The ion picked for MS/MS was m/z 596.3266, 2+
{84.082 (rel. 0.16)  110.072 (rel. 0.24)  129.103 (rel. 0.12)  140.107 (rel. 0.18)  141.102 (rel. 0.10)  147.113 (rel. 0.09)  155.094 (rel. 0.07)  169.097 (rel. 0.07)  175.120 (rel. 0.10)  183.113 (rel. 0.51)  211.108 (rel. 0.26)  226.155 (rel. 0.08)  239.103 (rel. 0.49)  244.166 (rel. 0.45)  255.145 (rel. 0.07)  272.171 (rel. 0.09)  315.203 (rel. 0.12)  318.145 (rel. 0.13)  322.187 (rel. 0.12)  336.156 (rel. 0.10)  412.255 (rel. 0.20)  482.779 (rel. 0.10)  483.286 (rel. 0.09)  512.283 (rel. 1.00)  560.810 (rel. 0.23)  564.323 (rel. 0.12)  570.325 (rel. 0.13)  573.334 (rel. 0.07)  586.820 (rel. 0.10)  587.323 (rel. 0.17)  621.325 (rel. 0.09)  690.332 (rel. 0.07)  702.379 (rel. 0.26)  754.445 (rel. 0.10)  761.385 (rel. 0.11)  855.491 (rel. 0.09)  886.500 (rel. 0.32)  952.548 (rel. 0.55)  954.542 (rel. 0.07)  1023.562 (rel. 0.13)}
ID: APHK(+56.03)ESTLPR (0.90)
Mods: propionylation on K4
Molecular formula: C52H86N16O16
Calculated monoisotopic mass: 1190.6408 Da
Error: -1.8 ppm
Share of listed intensity explained: 38%
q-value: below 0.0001
Source protein: MICOS complex subunit MIC25 (CHCHD6, Q9BRQ6)
Protein's organism: Homo sapiens
Measured neutral mass: 1190.639 Da
Ions assigned: 110.07 imm H; 141.10 a2; 169.10 b2; 175.12 y1; 255.15 y2-NH3; 272.17 y2; 512.28 y8²⁺; 560.81 y9²⁺; 573.33 y5; 587.32 prec-H2O²⁺; 702.38 y6; 886.50 y7; 1023.56 y8

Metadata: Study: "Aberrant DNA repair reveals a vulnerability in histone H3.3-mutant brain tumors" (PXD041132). This one is from Homo sapiens. Sample conditions: strain: U2OS; material: cells (histone gel bands from total extract). The digesting enzyme was trypsin. Measured on Q Exactive HF (HCD).